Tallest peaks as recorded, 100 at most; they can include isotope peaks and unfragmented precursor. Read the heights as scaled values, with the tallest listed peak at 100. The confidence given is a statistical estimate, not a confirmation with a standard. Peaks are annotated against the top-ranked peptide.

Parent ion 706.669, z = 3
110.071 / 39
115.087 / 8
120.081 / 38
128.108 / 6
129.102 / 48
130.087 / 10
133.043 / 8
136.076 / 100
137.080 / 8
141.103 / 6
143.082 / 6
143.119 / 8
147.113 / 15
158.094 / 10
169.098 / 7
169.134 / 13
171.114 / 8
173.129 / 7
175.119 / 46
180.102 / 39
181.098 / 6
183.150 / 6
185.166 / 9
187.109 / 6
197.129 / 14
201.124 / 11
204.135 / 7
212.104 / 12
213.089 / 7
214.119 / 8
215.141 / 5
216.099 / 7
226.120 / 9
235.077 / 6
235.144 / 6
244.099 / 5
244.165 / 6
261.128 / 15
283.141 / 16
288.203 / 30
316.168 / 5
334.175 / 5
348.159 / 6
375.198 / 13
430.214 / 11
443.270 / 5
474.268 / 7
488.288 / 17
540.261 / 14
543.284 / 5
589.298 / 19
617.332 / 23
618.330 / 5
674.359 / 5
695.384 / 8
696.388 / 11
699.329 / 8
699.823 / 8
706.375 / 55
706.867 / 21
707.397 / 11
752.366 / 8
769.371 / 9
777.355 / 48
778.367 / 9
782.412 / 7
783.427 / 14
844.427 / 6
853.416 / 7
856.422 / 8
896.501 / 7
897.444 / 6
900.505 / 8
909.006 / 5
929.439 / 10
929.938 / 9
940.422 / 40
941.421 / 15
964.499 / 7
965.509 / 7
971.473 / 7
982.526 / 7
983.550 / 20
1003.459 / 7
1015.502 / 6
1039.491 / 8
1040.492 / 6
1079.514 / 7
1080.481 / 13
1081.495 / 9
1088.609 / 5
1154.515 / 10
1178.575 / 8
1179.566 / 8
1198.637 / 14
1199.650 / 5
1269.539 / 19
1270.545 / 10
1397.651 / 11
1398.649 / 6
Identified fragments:
C(cam) immonium 133.04
Y immonium 136.08
Y immonium isotope 137.08
y1-NH3 158.09
y1 175.12
b2-CH4SO 197.13
b2 261.13
internal M[Oxidation]SL 348.16
y3 375.20
y4 488.29
b9++ 540.26
y5 617.33
y5 isotope 618.33
y11++ 699.33
y6 777.36
y15-CH4SO++ 897.44
y15++ 929.44
y15++ isotope 929.94
y7 940.42
y7 isotope 941.42
b8 964.50
b8 isotope 965.51
y8 1039.49
y8 isotope 1040.49
b9 1079.51
y9 1154.52
b10 1178.58
y10 1269.54
y10 isotope 1270.55
y11 1397.65
y11 isotope 1398.65
Call: LM[Oxidation]M[Oxidation]SLLKDDVYC[Carbamidomethyl]ELAER (prob. 99%)
Modifications: oxidation on M2, oxidation on M3 and carbamidomethylation on C12 | Explained intensity: 40% | Cleavages seen: 11 of 16 | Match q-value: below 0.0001 | From protein: Coiled-coil domain-containing protein 80 (CCDC80, Q76M96) | Position in protein: 166-182 | Species: Homo sapiens | Observed mass: 2116.985 Da

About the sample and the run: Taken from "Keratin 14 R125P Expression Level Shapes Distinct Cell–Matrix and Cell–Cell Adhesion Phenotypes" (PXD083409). Biological source: Homo sapiens. Recorded for this sample: material: integrin adhesion complexes from keratinocytes; time: 72 h culture; extract: DTBP-crosslinked integrin adhesion complex isolation, in-gel trypsin digestion. The proteins underwent trypsin digestion. Mass spectrometer: Q Exactive HF.